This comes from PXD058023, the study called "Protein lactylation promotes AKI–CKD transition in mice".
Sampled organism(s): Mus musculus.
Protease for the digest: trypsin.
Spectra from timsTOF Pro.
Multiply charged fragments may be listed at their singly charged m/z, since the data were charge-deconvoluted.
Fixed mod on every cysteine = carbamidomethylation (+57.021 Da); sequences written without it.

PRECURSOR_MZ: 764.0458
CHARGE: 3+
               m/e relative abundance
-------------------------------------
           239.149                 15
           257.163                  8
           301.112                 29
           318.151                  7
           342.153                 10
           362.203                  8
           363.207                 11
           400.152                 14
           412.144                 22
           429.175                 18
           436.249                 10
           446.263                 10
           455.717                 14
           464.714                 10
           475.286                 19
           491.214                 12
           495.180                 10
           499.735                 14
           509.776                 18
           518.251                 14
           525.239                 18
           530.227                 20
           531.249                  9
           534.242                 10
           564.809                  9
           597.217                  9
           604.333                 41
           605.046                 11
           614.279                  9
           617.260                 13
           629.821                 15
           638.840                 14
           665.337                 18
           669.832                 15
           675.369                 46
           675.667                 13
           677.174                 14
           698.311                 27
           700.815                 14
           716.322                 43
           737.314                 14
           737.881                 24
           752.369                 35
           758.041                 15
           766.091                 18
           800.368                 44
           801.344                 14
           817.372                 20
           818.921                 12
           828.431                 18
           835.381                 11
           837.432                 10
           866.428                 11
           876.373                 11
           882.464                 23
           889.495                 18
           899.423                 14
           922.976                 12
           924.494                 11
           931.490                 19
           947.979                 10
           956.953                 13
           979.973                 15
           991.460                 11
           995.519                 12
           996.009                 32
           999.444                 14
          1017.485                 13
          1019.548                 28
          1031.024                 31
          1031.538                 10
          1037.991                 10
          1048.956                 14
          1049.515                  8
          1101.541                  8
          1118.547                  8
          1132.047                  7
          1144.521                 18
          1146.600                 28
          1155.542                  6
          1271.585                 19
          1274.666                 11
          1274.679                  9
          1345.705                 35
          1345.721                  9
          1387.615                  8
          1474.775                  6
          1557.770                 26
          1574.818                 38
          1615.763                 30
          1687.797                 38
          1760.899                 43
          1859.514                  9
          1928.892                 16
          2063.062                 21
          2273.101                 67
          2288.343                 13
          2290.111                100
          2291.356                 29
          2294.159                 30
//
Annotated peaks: {"y2-H2O": 257.163, "b3": 301.112, "y3": 362.203, "b4-NH3": 412.144, "b4": 429.175, "y7-H2O^2": 436.249, "y4": 475.286, "y8^2": 509.776, "b5": 530.227, "y9-H2O^2": 564.809, "y5": 604.333, "b6": 617.260, "y6": 675.369, "b7-H2O": 698.311, "b7": 716.322, "prec-H2O^3": 758.041, "b8": 817.372, "y14-H2O^2": 828.431, "b15-NH3^2": 835.381, "y14^2": 837.432, "y7": 889.495, "b16-H2O^2": 899.423, "y16-NH3^2": 922.976, "y16^2": 931.490, "y17^2": 995.519, "b10-NH3": 999.444, "y18^2": 1031.024, "b11": 1144.521, "y9": 1146.600, "y10": 1274.666, "y11": 1345.705, "y13-NH3": 1557.770, "y13": 1574.818, "b14": 1615.763, "y15": 1760.899, "b17": 1928.892, "prec": 2290.111}
Proposed peptide: DNAQTSVTQAQQEK(+86.04)AELSQK
Conf.: high, 90%
Mass error: +3.1 ppm
Share of listed intensity explained: 47%
Source protein: Nuclear mitotic apparatus protein 1 (Numa1, E9Q7G0)
Location: 626-645
Organism: Mus musculus
Measured neutral mass: 2289.116 Da
Residues the ladder does not order: D1-N2, S18-K20